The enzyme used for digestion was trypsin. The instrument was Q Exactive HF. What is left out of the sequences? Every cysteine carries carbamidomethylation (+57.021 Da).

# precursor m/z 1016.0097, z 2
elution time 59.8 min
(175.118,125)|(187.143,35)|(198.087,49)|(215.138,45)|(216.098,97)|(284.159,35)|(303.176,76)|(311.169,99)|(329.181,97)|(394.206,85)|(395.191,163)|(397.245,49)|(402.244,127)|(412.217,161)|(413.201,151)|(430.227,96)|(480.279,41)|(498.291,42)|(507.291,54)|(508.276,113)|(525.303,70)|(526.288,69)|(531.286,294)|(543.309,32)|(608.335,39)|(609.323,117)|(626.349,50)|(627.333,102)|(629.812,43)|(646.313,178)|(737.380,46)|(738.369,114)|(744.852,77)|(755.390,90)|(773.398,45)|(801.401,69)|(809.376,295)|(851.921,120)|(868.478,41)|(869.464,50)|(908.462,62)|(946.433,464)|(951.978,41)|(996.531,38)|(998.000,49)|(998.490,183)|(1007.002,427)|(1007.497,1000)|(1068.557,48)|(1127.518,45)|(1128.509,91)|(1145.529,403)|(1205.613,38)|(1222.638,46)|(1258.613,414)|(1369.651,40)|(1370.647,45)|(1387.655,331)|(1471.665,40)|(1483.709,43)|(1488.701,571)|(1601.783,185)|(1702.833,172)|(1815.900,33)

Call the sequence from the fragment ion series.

A neutral mass of 2030.005 Da follows from the precursor at m/z 1016.0097 with charge 2+.

The y series goes from the C-terminus, and its starting value is water plus a proton (19.018):
y1 175.118: +156.100 = R
y2 303.176: +128.058 = Q
y3 402.244: +99.068 = V
y4 531.286: +129.042 = E
y5 646.313: +115.027 = D
y6 809.376: +163.063 = Y
y7 946.433: +137.057 = H
y9 1145.529: +199.096 = a gap that fits A + Q (order open)
y10 1258.613: +113.084 = L/I
y11 1387.655: +129.042 = E
y12 1488.701: +101.046 = T
y13 1601.783: +113.082 = L/I
y14 1702.833: +101.050 = T
Final y -> MH+: 328.18 = an unresolved gap

For the b series, read from the N-terminus and start from a proton (1.007):
b2 216.098: +215.091 = a gap that fits N + T, or Q + S (order open)
b3 329.181: +113.083 = L/I
b4 430.227: +101.046 = T
b5 543.309: +113.082 = L/I
b7 773.398: +230.089 = a gap that fits E + T, or M + V (order open)
b ion 1222.638: +449.240 = an unresolved gap

From these steps alone: [215.091 Da]LTLTEL[199.096 Da]HYDEVQR. L is written for L/I.

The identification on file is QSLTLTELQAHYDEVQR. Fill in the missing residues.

Gap 215.091 -> QS (215.091)
Gap 199.096 -> QA (199.096)
Total: 2030.007 Da calculated, 2030.005 Da from the precursor.

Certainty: very strong, 99%
Assignments: 175.12 (y1); 303.18 (y2); 402.24 (y3); 531.29 (y4); 646.31 (y5); 809.38 (y6); 946.43 (y7); 1145.53 (y9); 1258.61 (y10); 629.81 (y10++); 1387.66 (y11); 1488.70 (y12); 744.85 (y12++); 1601.78 (y13); 801.40 (y13++); 1702.83 (y14); 851.92 (y14++); 908.46 (y15++); 951.98 (y16++); 216.10 (b2); 329.18 (b3); 430.23 (b4); 543.31 (b5); 773.40 (b7); 1222.64 (b11); 1127.52 (y9-H2O); 1128.51 (y9-NH3); 1369.65 (y11-H2O); 1471.67 (y12-NH3); 198.09 (b2-H2O); 311.17 (b3-H2O); 412.22 (b4-H2O); 413.20 (b4-NH3); 525.30 (b5-H2O); 526.29 (b5-NH3); 626.35 (b6-H2O); 627.33 (b6-NH3); 755.39 (b7-H2O); 868.48 (b8-H2O); 869.46 (b8-NH3); 996.53 (b9-H2O); 1068.56 (b10-NH3); 1205.61 (b11-NH3); 1483.71 (b13-NH3); 1007.00 (p-H2O++); 1007.50 (p-NH3++); 187.14 (internal LT-CO); 215.14 (internal LT); 1370.65 (y11-H2O isotope)